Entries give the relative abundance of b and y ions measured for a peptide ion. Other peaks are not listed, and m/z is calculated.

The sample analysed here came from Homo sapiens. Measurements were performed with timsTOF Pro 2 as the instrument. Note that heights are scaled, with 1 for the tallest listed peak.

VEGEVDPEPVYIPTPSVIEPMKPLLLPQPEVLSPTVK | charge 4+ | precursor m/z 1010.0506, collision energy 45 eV
415.182|0.68[b4]  444.282|0.35[y4]  485.284|0.65[y9^2]  531.314|0.98[y5]  597.840|0.70[y11^2]  629.278|0.61[b6]  644.398|0.82[y6]  743.466|0.18[y7]
855.373|0.41[b8]  872.509|0.72[y8]  880.040|1.00[y16^2]  952.426|0.44[b9]  969.562|0.36[y9]  1051.494|0.67[b10]  1058.608|0.39[y19^2]  1097.620|0.45[y10]
1164.684|0.55[y21^2]  1194.673|0.40[y11]  1214.558|0.51[b11]  1327.642|0.42[b12]  1355.777|0.65[y25^2]

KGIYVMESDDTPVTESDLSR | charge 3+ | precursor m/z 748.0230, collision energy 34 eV
262.151|0.18[y2]  281.173|0.25[b5^2]  375.235|0.31[y3]  404.196|0.31[y7^2]  462.271|0.28[b4]  490.262|0.18[y4]  502.256|0.93[y9^2]  552.780|0.40[y10^2]
561.340|0.22[b5]  569.758|0.20[b10^2]  577.294|0.54[y5]  620.282|0.60[b11^2]  668.808|0.22[b12^2]  692.380|0.21[b6]  706.337|0.35[y6]  718.342|0.20[b13^2]
768.866|0.23[b14^2]  807.384|1.00[y7]  821.423|0.07[b7]  906.453|0.27[y8]  908.455|0.08[b8]  934.417|0.30[b17^2]  1003.505|0.49[y9]  1023.482|0.16[b9]
1104.553|0.02[y10]  1138.509|0.18[b10]  1239.556|0.17[b11]  1435.677|0.09[b13]

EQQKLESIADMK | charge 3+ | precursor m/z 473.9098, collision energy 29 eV
258.108|0.42[b2]  278.153|0.53[y2]  393.180|1.00[y3]  464.217|0.83[y4]  664.333|0.60[y6]  756.389|0.41[b6]  793.376|0.82[y7]  906.460|0.39[y8]

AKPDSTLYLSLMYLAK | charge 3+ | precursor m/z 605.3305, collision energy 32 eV
625.338|0.10[y5]  713.383|0.71[b7]  738.422|0.45[y6]  825.454|1.00[y7]  876.446|0.73[b8]  1101.601|0.78[y9]

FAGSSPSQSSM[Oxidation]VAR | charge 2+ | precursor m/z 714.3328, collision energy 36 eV
450.198|1.00[b5]  492.260|0.97[y4]  547.251|0.55[b6]  634.283|0.83[b7]  666.324|0.52[y6]  762.342|0.08[b8]  794.383|0.57[y7]  881.415|0.60[y8]
978.467|0.72[y9]  1065.499|0.70[y10]  1182.510|0.54[b12]  1209.553|0.66[y12]  1280.590|0.42[y13]

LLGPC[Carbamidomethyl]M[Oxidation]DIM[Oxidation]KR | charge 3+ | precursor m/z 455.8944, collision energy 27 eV
303.214|0.38[y2]  450.249|0.33[y3]  493.217|0.49[y7^2]  541.743|0.36[y8^2]  563.333|0.85[y4]  570.254|1.00[y9^2]  626.796|0.59[y10^2]  678.360|0.43[y5]
825.396|0.30[y6]  985.426|0.16[y7]

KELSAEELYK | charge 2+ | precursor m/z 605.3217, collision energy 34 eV
310.176|0.42[y2]  371.229|0.65[b3]  423.260|0.43[y3]  458.261|0.49[b4]  529.298|1.00[b5]  658.341|0.87[b6]  681.345|0.37[y5]  752.383|0.50[y6]
787.383|0.53[b7]  839.415|0.38[y7]  900.467|0.29[b8]  952.499|0.45[y8]  1063.531|0.47[b9]  1081.541|0.32[y9]

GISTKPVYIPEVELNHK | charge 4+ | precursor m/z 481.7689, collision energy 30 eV
284.172|0.49[y2]  398.215|0.43[y3]  483.256|0.62[y8^2]  487.287|0.15[b5]  511.299|0.39[y4]  584.340|0.45[b6]  593.329|0.36[b11^2]  640.341|1.00[y5]
683.409|0.57[b7]  719.390|0.37[y12^2]  739.410|0.33[y6]  846.472|0.30[b8]  868.452|0.24[y7]  959.556|0.55[b9]  965.505|0.50[y8]  1078.589|0.27[y9]

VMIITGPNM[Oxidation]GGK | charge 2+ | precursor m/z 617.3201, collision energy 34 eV
344.200|0.71[b3]  408.191|0.90[y4]  619.287|0.66[y6]  676.308|1.00[y7]  777.356|0.67[y8]  826.449|0.70[b8]  890.440|0.79[y9]  1003.524|0.30[y10]

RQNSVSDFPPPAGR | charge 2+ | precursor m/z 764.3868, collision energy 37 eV
285.167|0.73[b2]  400.230|0.70[y4]  497.283|0.58[y5]  594.336|0.43[y6]  741.404|0.37[y7]  787.369|0.77[b7]  934.438|0.29[b8]  943.463|0.49[y9]
1031.490|1.00[b9]  1371.665|0.34[y13]

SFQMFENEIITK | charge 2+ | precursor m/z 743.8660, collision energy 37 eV
235.108|0.55[b2]  248.160|1.00[y2]  361.245|0.41[y3]  363.166|0.44[b3]  474.329|0.11[y4]  641.275|0.53[b5]  717.414|0.42[y6]  846.457|0.65[y7]
884.361|0.07[b7]  993.525|0.45[y8]  1013.403|0.25[b8]  1124.566|0.21[y9]  1126.487|0.24[b9]

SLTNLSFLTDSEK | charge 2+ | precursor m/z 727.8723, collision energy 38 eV
302.171|0.88[b3]  416.214|0.61[b4]  478.214|0.82[y4]  529.298|0.72[b5]  579.262|0.69[y5]  616.330|0.83[b6]  692.346|0.79[y6]  839.415|1.00[y7]
926.447|0.79[y8]  1039.531|0.78[y9]  1153.573|0.44[y10]  1254.621|0.98[y11]